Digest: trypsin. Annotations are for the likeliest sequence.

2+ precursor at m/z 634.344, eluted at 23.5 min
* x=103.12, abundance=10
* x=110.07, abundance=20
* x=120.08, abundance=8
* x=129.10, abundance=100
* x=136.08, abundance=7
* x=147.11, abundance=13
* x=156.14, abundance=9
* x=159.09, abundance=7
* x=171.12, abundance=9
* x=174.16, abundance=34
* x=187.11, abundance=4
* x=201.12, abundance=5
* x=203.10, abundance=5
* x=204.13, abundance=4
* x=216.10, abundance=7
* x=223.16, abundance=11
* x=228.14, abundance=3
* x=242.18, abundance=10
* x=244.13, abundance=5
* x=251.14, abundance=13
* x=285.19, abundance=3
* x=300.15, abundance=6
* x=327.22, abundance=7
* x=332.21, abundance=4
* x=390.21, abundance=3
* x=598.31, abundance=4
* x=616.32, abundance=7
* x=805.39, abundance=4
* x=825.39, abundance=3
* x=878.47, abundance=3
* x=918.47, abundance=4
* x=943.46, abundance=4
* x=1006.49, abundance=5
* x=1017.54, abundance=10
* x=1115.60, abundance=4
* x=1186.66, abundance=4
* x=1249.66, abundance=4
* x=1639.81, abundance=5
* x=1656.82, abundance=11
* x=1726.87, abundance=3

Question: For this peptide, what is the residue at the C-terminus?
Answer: Lysine, symbol K.

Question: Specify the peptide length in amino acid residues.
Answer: 11 amino acid residues.

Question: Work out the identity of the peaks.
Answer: 110.07 -> imm H | 129.10 -> y1-18 | 159.09 -> imm W | 187.11 -> y2-17 | 204.13 -> y2 | 223.16 -> a2 | 332.21 -> b3-18 | 390.21 -> y3 | 805.39 -> y7 | 878.47 -> b8 | 918.47 -> y8 | 1017.54 -> y9

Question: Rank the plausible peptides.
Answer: HLVLTQDAWGK, secure

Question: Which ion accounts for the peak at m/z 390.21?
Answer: m/z 390.21 is assigned as y3, that is, the last 3 residues (WGK), charge 1+.